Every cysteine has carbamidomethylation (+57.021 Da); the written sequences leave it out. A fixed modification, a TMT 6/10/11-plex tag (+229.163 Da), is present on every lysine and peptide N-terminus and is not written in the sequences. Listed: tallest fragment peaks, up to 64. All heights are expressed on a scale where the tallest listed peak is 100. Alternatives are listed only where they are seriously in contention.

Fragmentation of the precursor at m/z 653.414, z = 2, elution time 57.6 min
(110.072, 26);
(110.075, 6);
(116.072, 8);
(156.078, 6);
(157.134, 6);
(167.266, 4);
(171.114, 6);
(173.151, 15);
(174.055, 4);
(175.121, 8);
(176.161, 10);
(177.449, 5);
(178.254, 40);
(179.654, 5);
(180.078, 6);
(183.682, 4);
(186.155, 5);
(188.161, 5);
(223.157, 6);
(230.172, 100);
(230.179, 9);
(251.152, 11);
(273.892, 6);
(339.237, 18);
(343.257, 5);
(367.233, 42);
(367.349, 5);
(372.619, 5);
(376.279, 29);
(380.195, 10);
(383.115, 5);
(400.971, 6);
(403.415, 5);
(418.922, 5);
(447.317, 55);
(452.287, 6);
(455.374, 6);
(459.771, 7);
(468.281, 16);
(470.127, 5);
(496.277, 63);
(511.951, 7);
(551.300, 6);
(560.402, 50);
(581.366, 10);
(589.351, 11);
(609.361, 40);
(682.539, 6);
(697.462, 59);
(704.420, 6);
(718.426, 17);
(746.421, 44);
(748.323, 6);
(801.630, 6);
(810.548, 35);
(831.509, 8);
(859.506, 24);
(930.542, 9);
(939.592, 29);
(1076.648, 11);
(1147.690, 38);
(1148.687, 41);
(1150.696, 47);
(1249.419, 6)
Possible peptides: {"HELHLAK": "99%"}
Chemical formula: C54[13C]8H102N14[15N]2O14 | Intensity explained: 63% | Cleavages seen: 6 of 6 | Residues whose order the peaks leave open: none
Annotation: 110.07 imm(H) | 223.16 int LH-CO | 230.17 cleaved tag | 251.15 int LH | 339.24 a_1 | 367.23 b_1 | 376.28 y_1 | 380.20 int ELH | 447.32 y_2 | 468.28 a_2 | 496.28 b_2 | 560.40 y_3 | 581.37 a_3 | 609.36 b_3 | 697.46 y_4 | 718.43 a_4 | 746.42 b_4 | 810.55 y_5 | 831.51 a_5 | 859.51 b_5 | 930.54 b_6 | 939.59 y_6

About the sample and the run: Material from Desulfitobacterium hafniense DCB-2 was analysed. Sample details: strain: DCB-2; material: cells; extract: OFF-Gel peptide fraction; fraction: 10. The digesting enzyme was trypsin. Run on Orbitrap Fusion Lumos, fragmented with HCD.